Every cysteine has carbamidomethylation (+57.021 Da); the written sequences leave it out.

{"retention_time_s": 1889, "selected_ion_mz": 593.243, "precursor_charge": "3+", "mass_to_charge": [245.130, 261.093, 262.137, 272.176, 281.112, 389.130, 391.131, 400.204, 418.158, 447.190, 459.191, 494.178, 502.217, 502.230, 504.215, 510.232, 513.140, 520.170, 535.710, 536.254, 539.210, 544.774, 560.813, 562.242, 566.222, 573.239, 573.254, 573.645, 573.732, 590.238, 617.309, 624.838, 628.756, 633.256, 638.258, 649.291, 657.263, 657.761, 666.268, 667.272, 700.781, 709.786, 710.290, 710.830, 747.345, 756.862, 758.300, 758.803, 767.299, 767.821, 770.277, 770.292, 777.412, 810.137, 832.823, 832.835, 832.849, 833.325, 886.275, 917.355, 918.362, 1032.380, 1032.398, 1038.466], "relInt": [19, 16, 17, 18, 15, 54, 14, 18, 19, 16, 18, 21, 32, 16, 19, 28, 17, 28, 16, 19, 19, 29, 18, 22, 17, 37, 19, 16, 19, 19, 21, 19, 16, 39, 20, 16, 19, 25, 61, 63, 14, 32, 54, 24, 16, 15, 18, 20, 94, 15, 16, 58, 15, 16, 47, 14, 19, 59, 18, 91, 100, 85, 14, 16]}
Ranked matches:
- IMDSGELDFY(+79.97)QHDK, 0.99
Monoisotopic mass: 1776.7066 Da | Explained intensity: 57% | Backbone bonds with an ion: 10 of 13
Ions assigned: [(918.362, "y6 iso1"), (767.299, "y12(2+)"), (917.355, "y6"), (1032.380, "y7"), (666.268, "y10(2+)"), (833.325, "y13(2+) iso1"), (770.292, "y5"), (710.290, "y11(2+) iso1"), (389.130, "int(DSGE)"), (832.823, "y13(2+)"), (633.256, "b6"), (573.239, "y8(2+)"), (709.786, "y11(2+)"), (510.232, "y4-17"), (657.761, "y10-17(2+)"), (758.803, "b12(2+)"), (245.130, "b2"), (504.215, "b5"), (657.263, "y10-18(2+)"), (758.300, "y12-18(2+)"), (262.137, "y2"), (447.190, "b4"), (628.756, "y9-18(2+)"), (700.781, "y11-18(2+)"), (391.131, "int(MDSG)")]

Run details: The sample was sourced from Homo sapiens. The peptides result from digestion with trypsin.